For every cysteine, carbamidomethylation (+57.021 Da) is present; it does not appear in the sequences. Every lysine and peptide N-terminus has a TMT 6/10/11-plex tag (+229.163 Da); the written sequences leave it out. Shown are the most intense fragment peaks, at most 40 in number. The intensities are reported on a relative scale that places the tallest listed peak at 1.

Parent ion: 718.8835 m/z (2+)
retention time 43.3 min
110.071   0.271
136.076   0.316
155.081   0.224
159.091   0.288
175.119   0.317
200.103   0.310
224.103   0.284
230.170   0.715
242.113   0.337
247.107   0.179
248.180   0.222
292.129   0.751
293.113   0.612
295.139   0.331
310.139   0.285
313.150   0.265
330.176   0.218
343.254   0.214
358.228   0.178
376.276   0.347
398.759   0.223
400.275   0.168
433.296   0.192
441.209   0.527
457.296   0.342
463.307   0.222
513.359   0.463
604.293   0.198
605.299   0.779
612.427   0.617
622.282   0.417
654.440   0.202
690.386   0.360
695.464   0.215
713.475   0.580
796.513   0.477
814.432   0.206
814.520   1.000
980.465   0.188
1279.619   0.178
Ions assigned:
m/z 175.119: y1 +R
m/z 980.465: y7
m/z 358.228: b2 +GA
m/z 457.296: b3 +V
m/z 814.432: b6 +PME
m/z 136.076: immonium Y
m/z 159.091: immonium W
m/z 230.170: cleaved tag
Putative peptide: GAVPMEWVYR 90%
Modifications: only the fixed ones
Cleavages seen: 4 of 9
Protein match: Bacteriophage CI repressor N-terminal domain-containing protein (DQK91_14430, A0A6P1ZEW1)
Residues: 48-57

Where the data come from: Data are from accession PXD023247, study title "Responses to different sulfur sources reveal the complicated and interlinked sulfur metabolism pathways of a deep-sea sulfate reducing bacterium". The biological material was derived from Oceanidesulfovibrio marinus. The sample: run type: fraction series; strain: CS1; material: cells. For digestion, trypsin was used. Measured on Q Exactive Plus (HCD).